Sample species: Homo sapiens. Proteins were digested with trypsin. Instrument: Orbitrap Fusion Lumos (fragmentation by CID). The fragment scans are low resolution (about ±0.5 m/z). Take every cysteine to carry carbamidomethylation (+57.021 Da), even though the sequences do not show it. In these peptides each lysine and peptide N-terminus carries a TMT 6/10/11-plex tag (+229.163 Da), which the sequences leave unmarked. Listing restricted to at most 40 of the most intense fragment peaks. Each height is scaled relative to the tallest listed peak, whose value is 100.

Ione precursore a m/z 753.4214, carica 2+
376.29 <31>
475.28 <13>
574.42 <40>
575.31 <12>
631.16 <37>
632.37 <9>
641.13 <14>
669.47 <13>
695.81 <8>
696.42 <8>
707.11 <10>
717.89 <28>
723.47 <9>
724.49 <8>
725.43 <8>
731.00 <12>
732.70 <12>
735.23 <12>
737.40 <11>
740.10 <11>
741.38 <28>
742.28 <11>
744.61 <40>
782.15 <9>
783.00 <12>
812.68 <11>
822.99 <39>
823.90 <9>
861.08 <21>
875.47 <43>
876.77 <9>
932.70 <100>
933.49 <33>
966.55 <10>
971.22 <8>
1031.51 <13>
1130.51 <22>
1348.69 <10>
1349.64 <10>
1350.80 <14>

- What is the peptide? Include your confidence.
  ASQDWDVVK (prob. 98%)

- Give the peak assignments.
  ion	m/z
y1+	376.29
y2+	475.28
y3+	574.42
y5+	875.47
b4+	631.16
b7+	1031.51
b8+	1130.51
parent-H2O++	744.61
y3+ 13C	575.31

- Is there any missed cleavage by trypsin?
  No missed cleavages.

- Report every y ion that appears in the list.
  y1, y2, y3 and y5.

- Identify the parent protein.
  Synaptopodin (SYNPO, Q8N3V7), residues 104 to 112.

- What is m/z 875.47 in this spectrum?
  That's y5+ at m/z 875.47, in other words the last 5 residues (WDVVK), charge 1+.